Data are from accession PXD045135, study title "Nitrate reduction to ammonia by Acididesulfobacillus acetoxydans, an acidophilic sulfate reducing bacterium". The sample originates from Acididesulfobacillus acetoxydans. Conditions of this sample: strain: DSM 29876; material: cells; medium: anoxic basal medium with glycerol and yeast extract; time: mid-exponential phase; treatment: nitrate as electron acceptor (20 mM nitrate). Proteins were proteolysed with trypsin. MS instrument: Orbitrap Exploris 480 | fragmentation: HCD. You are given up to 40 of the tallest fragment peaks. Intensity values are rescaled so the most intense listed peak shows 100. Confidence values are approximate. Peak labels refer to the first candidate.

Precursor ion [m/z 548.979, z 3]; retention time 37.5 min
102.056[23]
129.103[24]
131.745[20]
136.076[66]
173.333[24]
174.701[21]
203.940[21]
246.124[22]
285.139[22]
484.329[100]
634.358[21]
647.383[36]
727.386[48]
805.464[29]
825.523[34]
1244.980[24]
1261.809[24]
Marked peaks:
484.329 y4
805.464 y7
285.139 b2
727.386 b6
136.076 imm. Y
Likeliest peptide: HFLTLDLSAYPLVR
Certainty: highly likely, 90%
Other candidates: n/a
Chemical formula: C78H121N19O20
Share of listed intensity explained: 48%
Bonds covered: 4 of 13
Protein match: Uroporphyrinogen decarboxylase (URO-D) (DEACI_2562, A0A8S0X5Z3)
Protein positions: 105-118
Precursor neutral mass: 1643.915 Da
Order taken from the database: H1-F2, L3-D6, S8-Y10, P11-R14